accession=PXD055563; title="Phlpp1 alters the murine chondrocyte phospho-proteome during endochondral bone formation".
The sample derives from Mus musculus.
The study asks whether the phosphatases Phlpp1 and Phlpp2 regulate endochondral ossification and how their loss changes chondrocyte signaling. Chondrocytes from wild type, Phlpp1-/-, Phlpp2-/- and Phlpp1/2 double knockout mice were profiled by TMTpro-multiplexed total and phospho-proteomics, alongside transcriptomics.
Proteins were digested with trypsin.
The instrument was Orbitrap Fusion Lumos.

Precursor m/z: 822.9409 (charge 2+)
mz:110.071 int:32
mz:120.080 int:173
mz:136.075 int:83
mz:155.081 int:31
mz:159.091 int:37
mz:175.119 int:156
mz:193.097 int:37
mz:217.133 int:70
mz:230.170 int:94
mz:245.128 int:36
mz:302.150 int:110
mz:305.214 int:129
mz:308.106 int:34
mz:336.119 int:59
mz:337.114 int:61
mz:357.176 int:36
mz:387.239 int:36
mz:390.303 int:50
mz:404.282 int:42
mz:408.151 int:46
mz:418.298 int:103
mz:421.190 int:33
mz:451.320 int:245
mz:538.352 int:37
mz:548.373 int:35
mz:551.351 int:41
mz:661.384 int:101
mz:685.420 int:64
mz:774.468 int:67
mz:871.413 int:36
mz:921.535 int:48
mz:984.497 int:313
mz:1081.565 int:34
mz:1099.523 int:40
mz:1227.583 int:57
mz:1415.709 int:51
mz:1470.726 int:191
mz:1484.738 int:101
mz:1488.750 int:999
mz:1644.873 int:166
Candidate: (+304.21)-LQDLFC(+57.02)FLER
Conf.: secure
Modified residues: a TMTpro tag on the N-terminus and carbamidomethylation on C6 | Elemental formula: C69[13C]7H118N16[15N]2O20S | Calculated monoisotopic mass: 1643.8666 Da | Explained intensity: 38% | Cleavages seen: 7 of 9 | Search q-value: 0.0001 | From protein: Inositol 1,4,5-trisphosphate receptor-interacting protein (Itprip, Q3TNL8) | Position in protein: 461-470 | Organism: Mus musculus | Order taken from the database: F7-E9
Fragment annotation:
mz:110.071 int:32 ?
mz:120.080 int:173 Imm-F
mz:136.075 int:83 ?
mz:155.081 int:31 ?
mz:159.091 int:37 ?
mz:175.119 int:156 y1
mz:193.097 int:37 ?
mz:217.133 int:70 ?
mz:230.170 int:94 ?
mz:245.128 int:36 ?
mz:302.150 int:110 ?
mz:305.214 int:129 whole tag
mz:308.106 int:34 ?
mz:336.119 int:59 ?
mz:337.114 int:61 ?
mz:357.176 int:36 int QDL
mz:387.239 int:36 ?
mz:390.303 int:50 a1
mz:404.282 int:42 ?
mz:408.151 int:46 ?
mz:418.298 int:103 b1
mz:421.190 int:33 int LFC(+57.02)
mz:451.320 int:245 ?
mz:538.352 int:37 ?
mz:548.373 int:35 ?
mz:551.351 int:41 ?
mz:661.384 int:101 b3
mz:685.420 int:64 ?
mz:774.468 int:67 b4
mz:871.413 int:36 y6
mz:921.535 int:48 b5
mz:984.497 int:313 y7
mz:1081.565 int:34 b6
mz:1099.523 int:40 y8
mz:1227.583 int:57 y9
mz:1415.709 int:51 ?
mz:1470.726 int:191 ?
mz:1484.738 int:101 ?
mz:1488.750 int:999 ?
mz:1644.873 int:166 precursor